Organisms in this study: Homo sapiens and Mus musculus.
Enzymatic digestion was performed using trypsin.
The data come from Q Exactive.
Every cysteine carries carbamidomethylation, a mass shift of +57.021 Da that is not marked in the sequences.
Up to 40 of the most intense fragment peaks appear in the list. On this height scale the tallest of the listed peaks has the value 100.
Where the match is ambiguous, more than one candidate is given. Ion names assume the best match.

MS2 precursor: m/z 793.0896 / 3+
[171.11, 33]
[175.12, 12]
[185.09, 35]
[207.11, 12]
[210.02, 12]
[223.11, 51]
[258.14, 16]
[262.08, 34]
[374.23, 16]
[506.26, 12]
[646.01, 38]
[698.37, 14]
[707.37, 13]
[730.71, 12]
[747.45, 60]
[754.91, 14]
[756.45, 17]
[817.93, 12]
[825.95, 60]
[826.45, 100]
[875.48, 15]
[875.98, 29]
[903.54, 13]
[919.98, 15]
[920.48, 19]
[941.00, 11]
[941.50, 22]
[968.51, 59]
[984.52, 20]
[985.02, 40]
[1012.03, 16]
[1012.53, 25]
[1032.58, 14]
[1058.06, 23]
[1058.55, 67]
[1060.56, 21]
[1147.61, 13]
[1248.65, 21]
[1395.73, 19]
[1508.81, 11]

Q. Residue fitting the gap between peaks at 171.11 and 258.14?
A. The difference is 87.03, which corresponds to serine (S), residue mass 87.03.

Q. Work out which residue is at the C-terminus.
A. That is arginine (R).

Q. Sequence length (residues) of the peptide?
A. The peptide is 23 residues long.

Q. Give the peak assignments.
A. 175.12 = y1 +R, 747.45 = y6, 374.23 = y6^2+, 903.54 = y8 +GV, 1032.58 = y9 +E, 1147.61 = y10 +D, 1248.65 = y11 +T, 1395.73 = y12 +F, 698.37 = y12^2+, 1508.81 = y13 +L, 754.91 = y13^2+, 919.98 = y17^2+, 968.51 = y18^2+ +P, 1012.03 = y19^2+ +S, 1060.56 = y20^2+ +P, 171.11 = b2 +VA, 258.14 = b3 +S, 1058.55 = b21^2+, 185.09 = int(SP), 920.48 = y17^2+ iso1, 1012.53 = y19^2+ iso1

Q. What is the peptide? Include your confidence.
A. VASPSPSGSVLFTDEGVPKFLSR (90%)

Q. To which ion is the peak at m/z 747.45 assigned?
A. m/z 747.45 is identified as y6, representing the last 6 residues (PKFLSR), charge 1+.

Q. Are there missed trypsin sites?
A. Cleavage did not occur after K19; the total is 1.

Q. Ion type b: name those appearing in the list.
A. b2, b3 and b21.

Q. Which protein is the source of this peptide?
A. Isoform 2 of NADH dehydrogenase [ubiquinone] flavoprotein 3, mitochondrial (NDUFV3, P56181-2, Homo sapiens), residues 96 to 118.